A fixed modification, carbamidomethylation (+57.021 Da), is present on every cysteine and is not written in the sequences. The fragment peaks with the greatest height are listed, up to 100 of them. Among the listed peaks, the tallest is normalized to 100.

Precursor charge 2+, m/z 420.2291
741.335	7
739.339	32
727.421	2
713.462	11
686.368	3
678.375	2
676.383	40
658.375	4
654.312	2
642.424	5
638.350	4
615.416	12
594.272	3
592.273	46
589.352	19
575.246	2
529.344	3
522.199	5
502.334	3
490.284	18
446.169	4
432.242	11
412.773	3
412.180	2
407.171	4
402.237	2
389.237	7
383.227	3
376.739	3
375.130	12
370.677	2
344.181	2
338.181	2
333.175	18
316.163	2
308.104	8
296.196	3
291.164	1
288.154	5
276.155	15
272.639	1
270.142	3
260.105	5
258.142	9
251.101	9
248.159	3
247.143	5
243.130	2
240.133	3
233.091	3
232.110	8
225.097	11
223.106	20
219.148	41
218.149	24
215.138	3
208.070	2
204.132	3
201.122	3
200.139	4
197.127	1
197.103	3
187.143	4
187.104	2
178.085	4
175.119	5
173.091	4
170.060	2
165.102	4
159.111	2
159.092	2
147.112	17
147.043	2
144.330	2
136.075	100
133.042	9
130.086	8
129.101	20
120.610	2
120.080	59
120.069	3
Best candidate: YSVTIEK (prob. 99%)
Mods: none
Formula: C38H62N8O13
Calculated mass: 838.4436 Da
Intensity explained: 40%
Backbone bonds with an ion: 6 of 6
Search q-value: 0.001
Protein match: 3-phosphoinositide-dependent protein kinase 1 (pdk-1, Q9Y1J3)
Peak labels:
y1-H2O 129.101
y1-NH3 130.086
imm Y 136.075
y1 147.112
a2 223.106
b2-H2O 233.091
b2 251.101
y2-H2O 258.142
internal SVT-H2O 270.142
y2 276.155
internal SVT 288.154
internal TIE 344.181
y3 389.237
y4 490.284
y5 589.352
y6-H2O 658.375
y6 676.383

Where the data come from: The sample originates from Caenorhabditis elegans. Sample details: material: embryos; treatment: heat stress (26 °C); extract: GFP-Trap immunoprecipitation. Digest: trypsin. Precursors were fragmented using HCD; instrument: Orbitrap Exploris 480.